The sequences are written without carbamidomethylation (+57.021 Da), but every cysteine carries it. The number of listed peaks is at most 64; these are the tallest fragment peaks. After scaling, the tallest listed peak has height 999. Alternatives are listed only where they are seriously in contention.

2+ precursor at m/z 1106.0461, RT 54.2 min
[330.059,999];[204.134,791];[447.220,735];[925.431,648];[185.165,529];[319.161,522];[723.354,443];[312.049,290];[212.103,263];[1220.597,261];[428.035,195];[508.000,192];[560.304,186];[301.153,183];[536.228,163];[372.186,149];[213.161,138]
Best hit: VIGTATSESGAQAISDYLGAN(deam)GK
Confidence: strong, 90%
Competing matches: none in contention
Mods: deamidation on N21; Chemical formula: C93H151N25O37; Theoretical neutral mass: 2210.0703 Da; Backbone bonds with an ion: 6 of 22; Precursor neutral mass: 2210.078 Da; Order taken from the database: V1-I2, G3-I14, S15-Y17, G19-A20, G22-K23
Fragment assignments:
204.134: y2
319.161: y3
447.220: y5
560.304: y6
925.431: y9
213.161: b2
301.153: y3-H2O
372.186: y4-H2O
185.165: a2

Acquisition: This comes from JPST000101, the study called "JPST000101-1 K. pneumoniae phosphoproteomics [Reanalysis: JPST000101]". Organism: Klebsiella pneumoniae. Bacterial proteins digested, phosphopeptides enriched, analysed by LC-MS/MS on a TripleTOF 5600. The sample: extract: phosphopeptide enrichment. The digestion used trypsin. Acquired on TripleTOF 5600.